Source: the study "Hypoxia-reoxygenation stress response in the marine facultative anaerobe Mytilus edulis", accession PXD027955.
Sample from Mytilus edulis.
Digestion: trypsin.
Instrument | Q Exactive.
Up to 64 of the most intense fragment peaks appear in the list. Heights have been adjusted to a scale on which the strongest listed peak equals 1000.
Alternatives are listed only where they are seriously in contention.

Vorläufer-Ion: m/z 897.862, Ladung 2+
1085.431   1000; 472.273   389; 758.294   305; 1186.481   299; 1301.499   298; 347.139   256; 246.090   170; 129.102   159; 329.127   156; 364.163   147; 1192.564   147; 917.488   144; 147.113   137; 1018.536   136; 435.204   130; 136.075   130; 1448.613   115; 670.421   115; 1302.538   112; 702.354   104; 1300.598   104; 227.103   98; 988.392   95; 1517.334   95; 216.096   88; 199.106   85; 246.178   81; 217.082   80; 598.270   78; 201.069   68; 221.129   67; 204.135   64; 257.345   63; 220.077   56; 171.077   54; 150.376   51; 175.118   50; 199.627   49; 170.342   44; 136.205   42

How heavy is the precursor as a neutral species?
Taking the proton mass 1.00728 off the m/z and then multiplying by 2 gives 1793.709 Da.

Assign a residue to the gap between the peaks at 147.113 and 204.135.
Observed 57.022, residue mass 57.021, matched to glycine (G).

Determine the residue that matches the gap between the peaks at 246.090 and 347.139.
The spacing of 101.049 matches threonine (T), whose residue mass is 101.048.

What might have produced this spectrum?
MNTFDTPTEC(cam)YAC(cam)GK
Posterior probability: 0.99

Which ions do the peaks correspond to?
147.113  y1
204.135  y2
364.163  y3
435.204  y4
598.270  y5
758.294  y6
988.392  y8
1085.431  y9
1186.481  y10
1301.499  y11
246.090  b2
347.139  b3
129.102  y1-H2O
329.127  b3-H2O
199.106  internal TP
216.096  internal NT
217.082  internal DT
136.075  imm. Y

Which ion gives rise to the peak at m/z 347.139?
m/z: 347.139 | Ion: b3 | Description: the first 3 residues (MNT), charge 1+

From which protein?
VAV (MEDL_67046, A0A8S3VDH0), residues 545 to 559.

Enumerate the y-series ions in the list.
y1, y2, y3, y4, y5, y6, y8, y9, y10 and y11.